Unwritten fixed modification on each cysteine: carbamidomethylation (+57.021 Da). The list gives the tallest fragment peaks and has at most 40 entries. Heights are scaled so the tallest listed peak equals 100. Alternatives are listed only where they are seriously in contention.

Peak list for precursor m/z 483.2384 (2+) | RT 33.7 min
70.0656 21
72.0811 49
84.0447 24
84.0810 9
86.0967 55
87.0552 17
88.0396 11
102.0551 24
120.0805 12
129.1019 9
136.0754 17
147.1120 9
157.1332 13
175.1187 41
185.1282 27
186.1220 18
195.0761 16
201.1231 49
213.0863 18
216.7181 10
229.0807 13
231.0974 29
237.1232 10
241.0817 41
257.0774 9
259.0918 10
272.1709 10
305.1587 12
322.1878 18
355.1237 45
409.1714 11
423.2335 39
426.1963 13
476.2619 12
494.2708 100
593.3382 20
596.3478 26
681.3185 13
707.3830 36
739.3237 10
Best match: EENVATFR
Reliability: secure, 99%
Modifications: none
Elemental formula: C41H64N12O15
Theoretical neutral mass: 964.4614 Da
Precursor mass error: +0.9 ppm
Explained intensity: 57%
Protein match: Neurexin-3 (NRXN3, Q9Y4C0)
Position in protein: 255-262
Species: Homo sapiens
Neutral mass: 964.462 Da
Fragment annotation: 175.1187 [y1 +R]; 322.1878 [y2 +F]; 423.2335 [y3 +T]; 494.2708 [y4 +A]; 593.3382 [y5 +V]; 707.3830 [y6 +N]; 259.0918 [b2 +EE]; 305.1587 [y2-NH3]; 476.2619 [y4-H2O]; 241.0817 [b2-H2O]; 355.1237 [b3-H2O]; 102.0551 [a1]; 231.0974 [a2]; 72.0811 [V immonium]; 84.0447 [E-H2O immonium]; 87.0552 [N immonium]; 120.0805 [F immonium]

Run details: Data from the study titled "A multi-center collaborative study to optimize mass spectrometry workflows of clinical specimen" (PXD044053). The sample is from Homo sapiens. Proteins were digested with trypsin. Fragmentation: HCD.